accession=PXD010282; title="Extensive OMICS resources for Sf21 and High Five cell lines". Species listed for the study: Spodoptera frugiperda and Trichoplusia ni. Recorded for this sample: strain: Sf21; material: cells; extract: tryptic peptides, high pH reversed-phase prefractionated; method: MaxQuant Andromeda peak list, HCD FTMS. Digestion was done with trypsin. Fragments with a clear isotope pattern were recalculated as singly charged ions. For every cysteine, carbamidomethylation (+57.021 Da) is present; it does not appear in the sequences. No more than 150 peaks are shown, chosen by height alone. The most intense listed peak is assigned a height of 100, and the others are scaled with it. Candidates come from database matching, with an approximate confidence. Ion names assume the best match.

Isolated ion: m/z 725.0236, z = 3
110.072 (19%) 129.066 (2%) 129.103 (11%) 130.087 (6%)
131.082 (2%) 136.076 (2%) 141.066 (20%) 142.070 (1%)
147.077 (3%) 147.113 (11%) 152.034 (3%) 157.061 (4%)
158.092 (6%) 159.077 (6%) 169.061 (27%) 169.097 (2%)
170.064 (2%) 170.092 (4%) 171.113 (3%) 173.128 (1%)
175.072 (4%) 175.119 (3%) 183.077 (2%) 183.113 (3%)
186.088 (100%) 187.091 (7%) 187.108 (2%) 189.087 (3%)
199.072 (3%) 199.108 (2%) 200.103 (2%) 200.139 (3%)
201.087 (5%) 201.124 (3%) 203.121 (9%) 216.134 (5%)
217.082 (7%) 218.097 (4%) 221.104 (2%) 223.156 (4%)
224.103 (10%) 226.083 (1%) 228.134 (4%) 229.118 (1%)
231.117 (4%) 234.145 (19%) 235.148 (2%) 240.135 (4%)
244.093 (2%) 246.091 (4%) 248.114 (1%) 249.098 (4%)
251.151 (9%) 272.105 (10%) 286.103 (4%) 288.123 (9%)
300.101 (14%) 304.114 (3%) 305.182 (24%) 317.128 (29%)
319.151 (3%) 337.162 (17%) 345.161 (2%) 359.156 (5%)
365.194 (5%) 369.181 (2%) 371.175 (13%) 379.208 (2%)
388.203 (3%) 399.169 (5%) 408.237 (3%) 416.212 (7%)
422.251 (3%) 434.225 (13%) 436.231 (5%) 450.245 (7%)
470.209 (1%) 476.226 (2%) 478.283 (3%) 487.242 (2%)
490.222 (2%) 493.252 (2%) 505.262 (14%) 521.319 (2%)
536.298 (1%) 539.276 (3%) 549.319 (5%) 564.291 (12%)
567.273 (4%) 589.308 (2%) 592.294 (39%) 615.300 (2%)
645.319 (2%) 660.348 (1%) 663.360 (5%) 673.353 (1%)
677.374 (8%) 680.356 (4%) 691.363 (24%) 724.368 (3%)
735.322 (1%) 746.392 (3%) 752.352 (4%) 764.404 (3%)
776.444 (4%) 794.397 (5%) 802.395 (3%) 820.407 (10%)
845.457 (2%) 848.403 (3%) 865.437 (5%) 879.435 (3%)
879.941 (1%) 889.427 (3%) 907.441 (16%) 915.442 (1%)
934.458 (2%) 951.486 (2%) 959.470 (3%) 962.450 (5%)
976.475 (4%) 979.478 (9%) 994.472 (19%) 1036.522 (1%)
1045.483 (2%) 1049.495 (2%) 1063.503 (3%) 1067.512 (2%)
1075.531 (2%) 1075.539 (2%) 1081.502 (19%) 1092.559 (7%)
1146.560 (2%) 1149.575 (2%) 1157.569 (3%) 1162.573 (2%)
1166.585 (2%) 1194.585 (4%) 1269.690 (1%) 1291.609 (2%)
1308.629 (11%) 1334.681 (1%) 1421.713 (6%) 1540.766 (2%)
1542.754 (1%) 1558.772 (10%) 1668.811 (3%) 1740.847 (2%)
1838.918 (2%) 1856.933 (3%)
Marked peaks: 110.072 [imm. H], 129.103 [y1-H2O], 130.087 [y1-NH3], 131.082 [internal SA-CO], 141.066 [internal SA-H2O], 142.070 [internal SA-H2O iso1], 147.077 [internal SS-CO], 147.113 [y1], 157.061 [internal SS-H2O], 158.092 [a2], 159.077 [internal SA], 169.061 [b2-NH3], 169.097 [internal VS-H2O], 170.064 [b2-NH3 iso1], 171.113 [internal VA], 173.128 [internal LS-CO], 175.072 [internal SS], 183.077 [internal AE-H2O], 183.113 [internal LS-H2O], 186.088 [b2], 187.091 [b2 iso1], 187.108 [internal VS], 189.087 [internal SE-CO], 199.072 [internal SE-H2O], 200.103 [internal AQ], 200.139 [internal LN-CO], 201.087 [internal AE], 201.124 [internal LS], 203.121 [internal MV-CO], 216.134 [y2-H2O], 217.082 [internal SE], 218.097 [internal NM-CO], 223.156 [internal HL-CO], 228.134 [internal LN], 229.118 [internal EV], 231.117 [internal MV], 234.145 [y2], 235.148 [y2 iso1], 246.091 [internal NM], 251.151 [internal HL], 286.103 [internal SSE-H2O], 300.101 [b3-NH3], 304.114 [internal SSE], 305.182 [y3], 317.128 [b3], 337.162 [internal AQH], 345.161 [internal NMV], 359.156 [internal SAEA], 365.194 [internal HLN], 379.208 [internal QHL], 399.169 [b4-NH3], 416.212 [y4-H2O], 434.225 [y4], 436.231 [internal VAQH], 450.245 [internal AQHL], 470.209 [b5-NH3], 493.252 [internal QHLN], 505.262 [y5], 592.294 [y6], 673.353 [y7-H2O], 691.363 [y7], 735.322 [b7-NH3], 752.352 [b7], 802.395 [y8-H2O], 820.407 [y8], 848.403 [b8-NH3], 865.437 [b8], 879.435 [y17(2+)], 879.941 [y17(2+) iso1], 889.427 [y9-H2O], 907.441 [y9], 951.486 [a9], 962.450 [b9-NH3], 979.478 [b9], 994.472 [y10], 1075.539 [b10-NH3], 1081.502 [y11], 1092.559 [b10], 1162.573 [b11-NH3], 1194.585 [y12], 1291.609 [y13-NH3], 1308.629 [y13], 1421.713 [y14], 1540.766 [y15-H2O], 1558.772 [y15], 1668.811 [b16], 1740.847 [y17-NH3], 1838.918 [y18-H2O], 1856.933 [y18]
Suggested sequence: ANMVAQHLNLSSSEVSAEASK, 99%
PTMs: none; Elemental formula: C89H149N27O34S; Monoisotopic mass: 2172.0481 Da; Error: +0.4 ppm; Share of listed intensity explained: 78%; Bond coverage: 18 of 20; From protein: SFRICE_006893 (SFRICE_006893, A0A2H1W798); Observed mass: 2172.049 Da